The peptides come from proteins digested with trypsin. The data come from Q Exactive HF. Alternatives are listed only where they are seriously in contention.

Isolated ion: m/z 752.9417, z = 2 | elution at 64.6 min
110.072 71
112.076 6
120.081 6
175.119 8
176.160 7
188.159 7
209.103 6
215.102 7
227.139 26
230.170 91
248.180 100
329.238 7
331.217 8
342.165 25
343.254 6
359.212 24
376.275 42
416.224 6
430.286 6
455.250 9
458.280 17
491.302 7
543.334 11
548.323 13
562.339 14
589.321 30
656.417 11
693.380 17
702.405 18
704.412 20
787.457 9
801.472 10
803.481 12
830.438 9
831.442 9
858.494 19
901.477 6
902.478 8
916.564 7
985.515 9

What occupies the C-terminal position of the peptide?
Lysine, symbol K.

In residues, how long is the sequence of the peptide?
10 residues.

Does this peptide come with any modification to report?
Yes. Modification entry: a TMT 6/10/11-plex tag on the N-terminus and a TMT 6/10/11-plex tag on K10.

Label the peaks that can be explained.
230.170	whole tag
376.275	y1
589.321	b3
359.212	b1
704.412	y5
858.494	b6
702.405	b4
458.280	b2
548.323	y3
803.481	y6
801.472	b5
331.217	a1
491.302	y2
916.564	y7
430.286	a2

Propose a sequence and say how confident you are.
(+229.16)-EVMIVGVGDK(+229.16)
Probability correct: 99%

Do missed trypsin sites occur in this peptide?
No site was missed.

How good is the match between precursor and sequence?
Calculation gives m/z 752.9441, hence an error of -3.2 ppm.

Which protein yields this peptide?
ATP synthase subunit gamma (ATP5F1C, A0A3Q2HP00), residues 167 to 176; the same sequence is also encoded elsewhere (other genes: 1).

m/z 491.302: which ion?
m/z 491.302: y2, the last 2 residues (DK), charge 1+.